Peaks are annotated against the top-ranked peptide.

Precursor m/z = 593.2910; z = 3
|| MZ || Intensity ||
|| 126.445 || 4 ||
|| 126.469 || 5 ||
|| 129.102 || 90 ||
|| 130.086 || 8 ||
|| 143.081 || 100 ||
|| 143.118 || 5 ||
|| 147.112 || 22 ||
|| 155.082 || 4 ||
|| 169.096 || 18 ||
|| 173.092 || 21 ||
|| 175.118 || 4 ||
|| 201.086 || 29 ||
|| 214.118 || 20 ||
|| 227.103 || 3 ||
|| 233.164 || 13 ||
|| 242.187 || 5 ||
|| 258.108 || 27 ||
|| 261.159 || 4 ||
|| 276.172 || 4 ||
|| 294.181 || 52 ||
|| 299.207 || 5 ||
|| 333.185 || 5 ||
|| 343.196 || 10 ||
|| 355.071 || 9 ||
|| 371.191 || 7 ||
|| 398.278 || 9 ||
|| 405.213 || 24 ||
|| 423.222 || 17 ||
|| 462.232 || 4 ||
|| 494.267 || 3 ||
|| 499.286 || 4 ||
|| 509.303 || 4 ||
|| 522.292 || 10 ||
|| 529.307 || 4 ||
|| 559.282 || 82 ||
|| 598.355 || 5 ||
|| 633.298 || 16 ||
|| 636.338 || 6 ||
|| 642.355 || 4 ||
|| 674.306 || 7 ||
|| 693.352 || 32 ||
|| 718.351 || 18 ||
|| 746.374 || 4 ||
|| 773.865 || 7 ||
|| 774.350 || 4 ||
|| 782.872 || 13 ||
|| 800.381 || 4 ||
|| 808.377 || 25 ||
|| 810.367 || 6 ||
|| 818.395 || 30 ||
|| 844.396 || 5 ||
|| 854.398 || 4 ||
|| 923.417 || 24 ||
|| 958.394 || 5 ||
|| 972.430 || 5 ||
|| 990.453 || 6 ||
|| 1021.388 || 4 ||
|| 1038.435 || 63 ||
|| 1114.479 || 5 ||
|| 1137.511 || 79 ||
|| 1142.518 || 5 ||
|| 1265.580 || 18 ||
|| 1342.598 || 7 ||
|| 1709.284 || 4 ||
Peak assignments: b2 = 143.081, y1-H2O = 129.102, y10 = 1137.511, y9 = 1038.435, y2 = 294.181, y6 = 693.352, y15^2+ = 818.395, int. AE = 201.086, int. AEG = 258.108, y7 = 808.377, y8 = 923.417, y3-H2O = 405.213, y1 = 147.112, int. AE-CO = 173.092, b3 = 214.118, y13^2+ = 718.351, y11 = 1265.580, y3 = 423.222, y11^2+ = 633.298, y14^2+ = 782.872, y4 = 522.292, int. KVD = 343.196, int. GLKV = 398.278, y1-NH3 = 130.086, y14-H2O^2+ = 773.865, int. AEGL = 371.191, y5 = 636.338, b12 = 1142.518, int. LK = 242.187, int. GLK = 299.207, y2-H2O = 276.172, y14-NH3^2+ = 774.350
What it could be:
1. AAAEGLKVDDDGNVEFK (very strong, 99%)
Precursor error: -1.0 ppm
Intensity explained: 76%
Bonds covered: 14 of 16
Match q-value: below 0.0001
Protein match: Uncharacterized protein (SMACR_03195, A0A8S9A3F4)
Species: Sordaria macrospora
Observed mass: 1776.851 Da
Likely co-fragmented peptide: IFGKNEDEGLDPEASR (3+, m/z 592.95): y1 = 175.118, b2 = 261.159, y3 = 333.185, y4 = 462.232, y5 = 559.282, y6 = 674.306, b9 = 990.453

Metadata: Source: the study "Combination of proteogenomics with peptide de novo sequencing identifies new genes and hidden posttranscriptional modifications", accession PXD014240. Sample organism: Sordaria macrospora. The sample: strain: R19027 (wild type); genotype: wild type; genome: PRJNA391581; material: mycelium; time: 7 days; medium: BMM liquid medium; method: trypsin digestion, pH 8. Proteins were digested with trypsin.